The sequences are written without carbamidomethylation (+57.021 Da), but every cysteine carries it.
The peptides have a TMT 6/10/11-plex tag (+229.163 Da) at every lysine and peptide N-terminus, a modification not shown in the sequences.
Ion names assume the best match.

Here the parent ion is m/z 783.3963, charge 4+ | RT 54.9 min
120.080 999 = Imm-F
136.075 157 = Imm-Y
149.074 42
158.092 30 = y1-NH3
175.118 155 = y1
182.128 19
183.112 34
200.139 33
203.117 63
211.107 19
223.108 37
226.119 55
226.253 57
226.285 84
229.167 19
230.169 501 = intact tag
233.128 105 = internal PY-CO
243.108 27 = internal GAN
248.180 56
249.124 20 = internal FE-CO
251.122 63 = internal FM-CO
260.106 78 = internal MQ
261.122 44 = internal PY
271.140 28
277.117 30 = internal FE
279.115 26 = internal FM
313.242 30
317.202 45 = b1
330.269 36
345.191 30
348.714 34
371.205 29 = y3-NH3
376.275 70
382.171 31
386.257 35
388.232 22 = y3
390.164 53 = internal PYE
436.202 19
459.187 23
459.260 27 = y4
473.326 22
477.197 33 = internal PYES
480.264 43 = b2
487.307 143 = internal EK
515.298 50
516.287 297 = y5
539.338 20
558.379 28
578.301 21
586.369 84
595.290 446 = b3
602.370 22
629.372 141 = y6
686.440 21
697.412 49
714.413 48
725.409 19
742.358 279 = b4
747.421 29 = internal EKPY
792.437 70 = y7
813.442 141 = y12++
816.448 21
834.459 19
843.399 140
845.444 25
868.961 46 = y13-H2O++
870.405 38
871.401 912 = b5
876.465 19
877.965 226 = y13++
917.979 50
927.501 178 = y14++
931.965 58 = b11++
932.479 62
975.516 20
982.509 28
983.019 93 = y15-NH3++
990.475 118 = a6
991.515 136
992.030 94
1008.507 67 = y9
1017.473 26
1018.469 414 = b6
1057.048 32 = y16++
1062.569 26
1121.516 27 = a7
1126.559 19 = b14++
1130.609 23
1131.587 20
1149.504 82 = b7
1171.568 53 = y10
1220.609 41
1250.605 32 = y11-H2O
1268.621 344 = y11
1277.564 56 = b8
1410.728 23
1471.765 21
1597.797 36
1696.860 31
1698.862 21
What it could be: {"SYDFEFMQVEKPYESYIGANVR": 0.99}
Molecular formula: C138[13C]8H214N30[15N]2O42S | Calculated monoisotopic mass: 3129.5523 Da | Precursor mass error: +1.2 ppm | Intensity explained: 76% | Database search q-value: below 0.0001 | Organism: Homo sapiens | Residues whose order the peaks leave open: N20-V21

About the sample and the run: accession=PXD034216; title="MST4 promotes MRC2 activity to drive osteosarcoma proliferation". Organism: Homo sapiens. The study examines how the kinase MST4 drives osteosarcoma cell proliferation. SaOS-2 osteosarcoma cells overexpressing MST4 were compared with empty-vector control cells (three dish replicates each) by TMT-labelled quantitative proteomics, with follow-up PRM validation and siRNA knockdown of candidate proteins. Conditions of this sample: strain: SaOS-2; material: osteosarcoma cells; tmt mix: MST4 overexpression and empty vector control, three replicates each. The proteins had been digested by trypsin. Note that the data were acquired on Orbitrap Fusion with HCD fragmentation.